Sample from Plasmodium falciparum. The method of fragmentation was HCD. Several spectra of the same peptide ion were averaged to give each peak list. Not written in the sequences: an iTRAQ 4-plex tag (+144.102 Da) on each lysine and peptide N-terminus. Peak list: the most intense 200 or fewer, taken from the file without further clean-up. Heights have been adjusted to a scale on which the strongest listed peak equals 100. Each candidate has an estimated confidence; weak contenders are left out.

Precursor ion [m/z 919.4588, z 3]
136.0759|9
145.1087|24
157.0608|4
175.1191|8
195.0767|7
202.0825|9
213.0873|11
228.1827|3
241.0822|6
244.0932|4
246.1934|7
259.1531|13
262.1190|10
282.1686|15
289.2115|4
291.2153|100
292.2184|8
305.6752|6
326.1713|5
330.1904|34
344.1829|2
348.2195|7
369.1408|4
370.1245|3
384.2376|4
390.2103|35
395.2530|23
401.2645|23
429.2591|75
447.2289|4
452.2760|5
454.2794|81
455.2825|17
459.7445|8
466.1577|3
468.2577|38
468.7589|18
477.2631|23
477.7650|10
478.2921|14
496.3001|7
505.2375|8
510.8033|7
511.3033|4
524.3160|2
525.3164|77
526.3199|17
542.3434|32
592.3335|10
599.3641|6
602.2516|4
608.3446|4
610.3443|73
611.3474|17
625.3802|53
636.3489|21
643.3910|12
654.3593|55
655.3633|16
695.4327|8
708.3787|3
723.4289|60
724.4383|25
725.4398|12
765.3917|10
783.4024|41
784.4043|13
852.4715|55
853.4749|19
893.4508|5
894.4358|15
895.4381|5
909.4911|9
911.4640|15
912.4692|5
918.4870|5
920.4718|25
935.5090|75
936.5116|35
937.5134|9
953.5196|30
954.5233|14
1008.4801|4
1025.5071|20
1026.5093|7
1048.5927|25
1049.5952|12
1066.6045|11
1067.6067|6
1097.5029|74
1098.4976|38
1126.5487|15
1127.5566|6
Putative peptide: HITNLETIFNSSETNQEEAYK (firm)
Elemental formula: C114[13C]6H186N30[15N]2O42 | Share of listed intensity explained: 70% | Residues the ladder does not order: F9-E13
Assignments:
136.08	immonium Y
145.11	tag ion
202.08	int(NS)
262.12	int(FN)
282.17	b1
291.22	y1
292.22	y1 isotope
305.68	b4++
326.17	int(LET-H2O)
344.18	int(LET)
395.25	b2
447.23	y6-H2O++
454.28	y2
455.28	y2 isotope
468.26	b7-H2O++
468.76	b7-H2O++ isotope
477.26	b7++
477.77	b7++ isotope
478.29	b3-H2O
496.30	b3
525.32	y3
526.32	y3 isotope
592.33	b4-H2O
610.34	b4
611.35	b4 isotope
636.35	y4-H2O
654.36	y4
655.36	y4 isotope
695.43	a5
723.43	b5
724.44	b5 isotope
725.44	b5 2nd isotope
765.39	y5-H2O
783.40	y5
784.40	y5 isotope
852.47	b6
853.47	b6 isotope
893.45	y6-H2O
894.44	y6-NH3
895.44	y6-NH3 isotope
911.46	y6
912.47	y6 isotope
935.51	b7-H2O
936.51	b7-H2O isotope
937.51	b7-H2O 2nd isotope
953.52	b7
954.52	b7 isotope
1008.48	y7-NH3
1025.51	y7
1026.51	y7 isotope
1048.59	b8-H2O
1049.60	b8-H2O isotope
1066.60	b8
1067.61	b8 isotope
1126.55	y8
1127.56	y8 isotope